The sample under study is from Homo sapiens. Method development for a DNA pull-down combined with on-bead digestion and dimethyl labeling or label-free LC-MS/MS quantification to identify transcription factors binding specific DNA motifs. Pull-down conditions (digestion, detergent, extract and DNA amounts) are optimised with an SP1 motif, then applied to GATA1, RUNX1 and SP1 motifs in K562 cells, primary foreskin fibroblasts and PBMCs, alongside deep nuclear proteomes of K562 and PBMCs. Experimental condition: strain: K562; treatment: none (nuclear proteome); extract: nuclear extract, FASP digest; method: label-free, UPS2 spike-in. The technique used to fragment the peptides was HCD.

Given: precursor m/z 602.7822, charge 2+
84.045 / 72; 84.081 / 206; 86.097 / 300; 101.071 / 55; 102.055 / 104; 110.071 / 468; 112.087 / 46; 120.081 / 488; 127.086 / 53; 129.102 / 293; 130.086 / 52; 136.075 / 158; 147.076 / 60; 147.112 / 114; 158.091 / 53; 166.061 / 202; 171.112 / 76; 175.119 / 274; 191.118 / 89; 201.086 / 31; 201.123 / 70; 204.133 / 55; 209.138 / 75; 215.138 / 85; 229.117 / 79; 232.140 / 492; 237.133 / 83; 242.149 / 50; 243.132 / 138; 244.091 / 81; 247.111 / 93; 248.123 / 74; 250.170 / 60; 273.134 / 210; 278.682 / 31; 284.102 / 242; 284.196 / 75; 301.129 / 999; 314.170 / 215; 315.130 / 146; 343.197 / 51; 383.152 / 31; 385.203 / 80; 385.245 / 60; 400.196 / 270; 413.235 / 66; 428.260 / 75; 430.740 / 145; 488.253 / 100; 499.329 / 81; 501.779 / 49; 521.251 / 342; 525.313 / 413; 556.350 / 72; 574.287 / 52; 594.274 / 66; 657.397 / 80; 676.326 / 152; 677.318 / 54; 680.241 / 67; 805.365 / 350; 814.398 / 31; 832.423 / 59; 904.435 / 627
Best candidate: YHVETEVDGR
P(correct): 99%
Competing matches: nothing close
Calculated mass: 1203.5520 Da | Explained intensity: 50% | Protein match: Set1/Ash2 histone methyltransferase complex subunit ASH2 (ASH2L, Q9UBL3) | Residues: 612-621 | Neutral mass: 1203.550 Da | Order not shown by the fragments: T5-D8
Interpreted peaks:
301.13 b2+
904.44 y8+
232.14 y2+
110.07 imm. H
805.37 y7+
521.25 y9++
175.12 y1+
400.20 b3+
273.13 a2+
136.08 imm. Y
676.33 y6+
102.06 imm. E
237.13 internal HV
229.12 internal VE
209.14 internal HV-CO
84.05 imm. E-H2O
201.12 internal VE-CO
594.27 precursor-NH3++
158.09 y1-NH3+
112.09 imm. R-NH3